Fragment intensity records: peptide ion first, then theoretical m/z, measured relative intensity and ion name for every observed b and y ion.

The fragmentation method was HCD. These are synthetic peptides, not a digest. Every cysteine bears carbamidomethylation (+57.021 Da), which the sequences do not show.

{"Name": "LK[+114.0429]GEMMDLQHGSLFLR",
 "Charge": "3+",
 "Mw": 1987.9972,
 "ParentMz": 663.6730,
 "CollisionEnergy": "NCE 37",
 "msms": {"175.119": [590, "y1"],"288.203": [90, "y2"],"356.229": [150, "b2"],"415.238": [310, "y7++"],"435.271": [120, "y3"],"548.355": [100, "y4"],"635.388": [220, "y5"],"673.334": [100, "b5"],"692.409": [1000, "y6"],"724.363": [100, "y12++"],"817.395": [240, "y14++"],"829.468": [920, "y7"],"919.401": [140, "b7"],"957.526": [400, "y8"],"1070.611": [190, "y9"],"1185.637": [270, "y10"],"1316.678": [100, "y11"]}}

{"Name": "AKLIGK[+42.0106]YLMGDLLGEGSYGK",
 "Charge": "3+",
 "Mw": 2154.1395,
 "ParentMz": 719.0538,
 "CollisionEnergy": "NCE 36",
 "msms": {"147.113": [90, "y1"],"200.139": [100, "b2"],"204.134": [270, "y2"],"313.223": [60, "b3"],"367.198": [280, "y3"],"426.307": [80, "b4"],"454.230": [90, "y4"],"511.251": [300, "y5"],"640.294": [120, "y6"],"653.434": [220, "b6"],"697.315": [1000, "y7"],"810.399": [400, "y8"],"816.498": [290, "b7"],"923.483": [80, "y9"],"929.582": [200, "b8"],"1038.510": [70, "y10"],"1060.622": [40, "b9"],"1095.532": [140, "y11"],"1226.572": [90, "y12"],"1232.671": [230, "b11"],"1345.755": [20, "b12"]}}

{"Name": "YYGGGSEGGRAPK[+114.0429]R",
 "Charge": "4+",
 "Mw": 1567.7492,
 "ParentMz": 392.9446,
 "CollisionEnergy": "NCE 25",
 "msms": {"175.119": [20, "y1"],"266.828": [20, "y6+++"],"285.835": [10, "y7+++"],"327.134": [50, "b2"],"357.860": [20, "y9+++"],"399.738": [100, "y6++"],"428.249": [1000, "y7++"],"441.177": [10, "b4"],"469.236": [10, "y13+++"],"492.770": [300, "y8++"],"498.198": [30, "b5"],"514.310": [20, "y3"],"536.286": [90, "y9++"],"564.797": [180, "y10++"],"585.230": [20, "b6"],"585.347": [10, "y4"],"593.308": [100, "y11++"],"621.819": [120, "y12++"]}}

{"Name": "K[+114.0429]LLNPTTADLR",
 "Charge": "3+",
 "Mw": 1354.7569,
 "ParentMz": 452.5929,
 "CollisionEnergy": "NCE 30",
 "msms": {"175.119": [120, "y1"],"288.161": [20, "y5++"],"288.203": [310, "y2"],"340.708": [10, "b5++"],"356.229": [100, "b2"],"387.211": [80, "y7++"],"391.232": [30, "b6++"],"403.230": [140, "y3"],"469.313": [150, "b3"],"474.267": [270, "y4"],"575.315": [1000, "y5"],"583.356": [420, "b4"],"676.362": [120, "y6"],"680.409": [10, "b5"],"773.415": [90, "y7"]}}